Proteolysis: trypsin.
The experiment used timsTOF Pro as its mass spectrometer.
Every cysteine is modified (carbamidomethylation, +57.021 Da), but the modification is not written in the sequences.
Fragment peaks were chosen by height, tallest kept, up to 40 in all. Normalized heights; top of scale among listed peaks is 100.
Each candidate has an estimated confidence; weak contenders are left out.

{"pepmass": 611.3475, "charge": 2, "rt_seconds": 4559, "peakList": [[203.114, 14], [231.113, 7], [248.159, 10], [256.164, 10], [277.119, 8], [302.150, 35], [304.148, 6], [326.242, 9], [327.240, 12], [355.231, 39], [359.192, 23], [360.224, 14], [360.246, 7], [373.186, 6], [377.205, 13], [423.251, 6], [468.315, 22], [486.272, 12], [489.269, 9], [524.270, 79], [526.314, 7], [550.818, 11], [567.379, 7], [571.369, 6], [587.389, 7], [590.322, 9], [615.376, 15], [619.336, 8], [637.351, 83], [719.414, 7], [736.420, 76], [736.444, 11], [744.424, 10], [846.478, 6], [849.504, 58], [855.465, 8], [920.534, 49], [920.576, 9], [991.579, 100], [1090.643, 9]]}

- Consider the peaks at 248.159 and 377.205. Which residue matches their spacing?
  A difference of 129.046 is observed; it matches glutamate (E), residue mass 129.043.

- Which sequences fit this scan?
  - MVAAIVLFETK (prob. 99%)

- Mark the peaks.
  248.159 is y2, 377.205 is y3, 524.270 is y4, 637.351 is y5, 736.420 is y6, 849.504 is y7, 920.534 is y8, 991.579 is y9, 1090.643 is y10, 231.113 is b2, 302.150 is b3, 373.186 is b4, 486.272 is b5, 359.192 is y3-18, 619.336 is y5-18, 256.164 is AAI internal, 277.119 is FE internal, 326.242 is IVL internal, 355.231 is VAAI internal, 360.224 is VLF internal, 489.269 is VLFE internal

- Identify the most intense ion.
  The peak at m/z 991.579 is assigned to y9, which represents the last 9 residues (AAIVLFETK), charge 1+.